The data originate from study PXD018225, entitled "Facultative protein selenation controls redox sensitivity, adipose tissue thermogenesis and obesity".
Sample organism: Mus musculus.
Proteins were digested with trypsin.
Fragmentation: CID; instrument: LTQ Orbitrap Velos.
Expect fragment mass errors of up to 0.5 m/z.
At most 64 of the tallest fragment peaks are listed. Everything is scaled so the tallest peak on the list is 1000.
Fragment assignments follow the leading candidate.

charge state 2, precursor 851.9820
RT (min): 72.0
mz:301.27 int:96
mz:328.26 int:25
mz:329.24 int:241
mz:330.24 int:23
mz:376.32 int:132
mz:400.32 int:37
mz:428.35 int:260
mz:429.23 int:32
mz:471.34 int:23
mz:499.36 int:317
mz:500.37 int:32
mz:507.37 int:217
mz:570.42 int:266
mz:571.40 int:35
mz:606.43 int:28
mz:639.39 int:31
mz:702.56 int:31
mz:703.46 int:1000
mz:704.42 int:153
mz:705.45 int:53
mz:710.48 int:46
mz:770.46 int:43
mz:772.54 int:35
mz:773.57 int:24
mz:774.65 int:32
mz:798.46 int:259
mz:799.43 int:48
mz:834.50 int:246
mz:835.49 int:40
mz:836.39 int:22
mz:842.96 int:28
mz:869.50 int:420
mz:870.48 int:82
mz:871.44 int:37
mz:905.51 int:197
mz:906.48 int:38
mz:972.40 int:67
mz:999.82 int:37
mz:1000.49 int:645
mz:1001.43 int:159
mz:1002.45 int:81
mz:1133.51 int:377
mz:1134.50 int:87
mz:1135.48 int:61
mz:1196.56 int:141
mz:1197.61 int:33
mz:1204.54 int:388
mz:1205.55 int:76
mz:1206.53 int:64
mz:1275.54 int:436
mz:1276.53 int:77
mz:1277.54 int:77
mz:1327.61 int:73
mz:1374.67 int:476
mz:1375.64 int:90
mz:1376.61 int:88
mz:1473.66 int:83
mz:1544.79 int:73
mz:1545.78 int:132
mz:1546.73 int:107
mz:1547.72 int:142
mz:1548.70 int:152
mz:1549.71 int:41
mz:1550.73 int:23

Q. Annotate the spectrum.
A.
376.32  y1+ +K[+229.1629]
507.37  y2+ +M
606.43  y3+ +V
703.46  y4+ +P
834.50  y5+ +M
905.51  y6+ +A
1133.51  y7+ +C[+125.0477]
1204.54  y8+ +A
1275.54  y9+ +A
1374.67  y10+ +V
329.24  b1+ +[+229.1629]-V
428.35  b2+ +V
499.36  b3+ +A
570.42  b4+ +A
798.46  b5+ +C[+125.0477]
869.50  b6+ +A
1000.49  b7+ +M
1196.56  b9+ +PV
1327.61  b10+ +M
301.27  a1+
400.32  a2+
471.34  a3+
770.46  a5+
842.96  p-H2O++
429.23  b2+ 13C
500.37  b3+ 13C
571.40  b4+ 13C
704.42  y4+ 13C
799.43  b5+ 13C
835.49  y5+ 13C
870.48  b6+ 13C
906.48  y6+ 13C
1001.43  b7+ 13C
1134.50  y7+ 13C
1197.61  b9+ 13C
1205.55  y8+ 13C
1276.53  y9+ 13C
1375.64  y10+ 13C

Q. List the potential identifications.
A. [+229.1629]-VVAAC[+125.0477]AMPVMK[+229.1629], probability 99%